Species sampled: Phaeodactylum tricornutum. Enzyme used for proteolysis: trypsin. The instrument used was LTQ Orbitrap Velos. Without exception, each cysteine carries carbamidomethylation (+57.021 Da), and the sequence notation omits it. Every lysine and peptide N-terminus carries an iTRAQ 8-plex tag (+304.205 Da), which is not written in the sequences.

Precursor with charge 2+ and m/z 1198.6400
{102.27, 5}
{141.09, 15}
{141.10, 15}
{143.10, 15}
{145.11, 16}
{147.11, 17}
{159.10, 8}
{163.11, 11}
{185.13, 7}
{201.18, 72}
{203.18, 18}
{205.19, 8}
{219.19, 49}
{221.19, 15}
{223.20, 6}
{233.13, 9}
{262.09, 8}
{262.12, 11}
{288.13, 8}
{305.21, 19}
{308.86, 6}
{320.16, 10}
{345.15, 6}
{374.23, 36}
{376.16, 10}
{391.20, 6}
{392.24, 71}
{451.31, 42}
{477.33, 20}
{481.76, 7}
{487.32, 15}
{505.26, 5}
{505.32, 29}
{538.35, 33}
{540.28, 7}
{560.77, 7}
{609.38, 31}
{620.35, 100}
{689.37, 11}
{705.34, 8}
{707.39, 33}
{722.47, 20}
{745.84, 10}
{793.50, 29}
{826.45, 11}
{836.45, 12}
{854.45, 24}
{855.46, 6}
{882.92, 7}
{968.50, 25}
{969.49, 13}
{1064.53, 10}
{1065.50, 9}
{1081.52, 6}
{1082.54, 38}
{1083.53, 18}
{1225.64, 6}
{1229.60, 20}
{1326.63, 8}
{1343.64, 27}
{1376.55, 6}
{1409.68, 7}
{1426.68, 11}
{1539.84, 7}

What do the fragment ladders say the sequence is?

For precursor m/z 1198.6400 and charge 2+: neutral mass 2395.265 Da.

y series read C-terminus first; origin at water plus a proton (19.018):
y1 451.31: +432.29 = K(+304.21)
y2 538.35: +87.04 = S
y3 609.38: +71.03 = A
y4 722.47: +113.09 = L/I
y5 793.50: +71.03 = A
Difference between MH+ and the last y ion: 1602.77 = an unread stretch

Series: b; read from: N-terminus; start: a proton (1.007):
b1 392.24: +391.23 = S with the terminal +304.21
b2 505.32: +113.08 = L/I
b3 620.35: +115.03 = D
b4 707.39: +87.04 = S
b5 854.45: +147.06 = F
b6 968.50: +114.05 = N
b7 1082.54: +114.04 = N
b8 1229.60: +147.06 = F
b9 1343.64: +114.04 = N

From b 1343.64, y 793.50 and the neutral mass: 260.14 = a gap that may be F + L/I (this step gives no order)

So far the sequence reads SLDSFNNFN[gap 260.14]ALASK, with masses in place of the unread parts. I and L are not distinguished.

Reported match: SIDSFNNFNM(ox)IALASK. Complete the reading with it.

260.14: M(ox)I, 260.119 by calculation
Whole peptide: calculated 2395.267 Da, measured 2395.265.

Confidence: firm
Annotated peaks: y1 at 451.31 | y2 at 538.35 | y3 at 609.38 | y4 at 722.47 | y5 at 793.50 | b1 at 392.24 | b2 at 505.32 | b3 at 620.35 | b4 at 707.39 | b5 at 854.45 | b6 at 968.50 | b7 at 1082.54 | b8 at 1229.60 | b9 at 1343.64 | b2-H2O at 487.32 | b4-H2O at 689.37 | b5-H2O at 836.45 | b7-H2O at 1064.53 | b7-NH3 at 1065.50 | b9-NH3 at 1326.63 | b10-CH4SO at 1426.68 | a2 at 477.33 | a5 at 826.45 | FNN internal at 376.16 | whole tag at 305.21